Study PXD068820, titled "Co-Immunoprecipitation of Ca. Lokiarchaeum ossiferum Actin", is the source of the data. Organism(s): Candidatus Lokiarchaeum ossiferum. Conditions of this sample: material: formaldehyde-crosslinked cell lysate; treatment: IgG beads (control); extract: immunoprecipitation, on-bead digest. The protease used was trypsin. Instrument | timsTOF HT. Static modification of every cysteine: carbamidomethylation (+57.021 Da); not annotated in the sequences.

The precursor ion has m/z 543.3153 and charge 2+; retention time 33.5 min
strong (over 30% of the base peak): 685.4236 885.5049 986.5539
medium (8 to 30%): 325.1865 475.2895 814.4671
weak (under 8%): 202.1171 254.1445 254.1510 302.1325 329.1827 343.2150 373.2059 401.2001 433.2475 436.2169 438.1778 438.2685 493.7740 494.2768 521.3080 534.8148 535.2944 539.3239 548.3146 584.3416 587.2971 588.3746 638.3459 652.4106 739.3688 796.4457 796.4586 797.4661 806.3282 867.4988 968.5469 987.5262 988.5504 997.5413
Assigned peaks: [(475.2895, "y4"), (588.3746, "y5 +L"), (685.4236, "y6 +P"), (343.2150, "y6++"), (814.4671, "y7 +E"), (885.5049, "y8 +A"), (986.5539, "y9 +T"), (493.7740, "y9++"), (401.2001, "b4"), (796.4586, "y7-H2O"), (867.4988, "y8-H2O"), (968.5469, "y9-H2O"), (254.1510, "b3-H2O"), (373.2059, "a4"), (302.1325, "internal TAE"), (325.1865, "internal PLN"), (329.1827, "internal NLT"), (438.2685, "internal PLNL")]
Proposed peptide: VTAEPLNLTK
Chance of being right: 0.99
Calculated monoisotopic mass: 1084.6128 Da
Precursor error: +3.0 ppm
Intensity explained: 79%
Backbone bonds with an ion: 6 of 9
Precursor neutral mass: 1084.616 Da
Order not fixed by the main ion series: N7-K10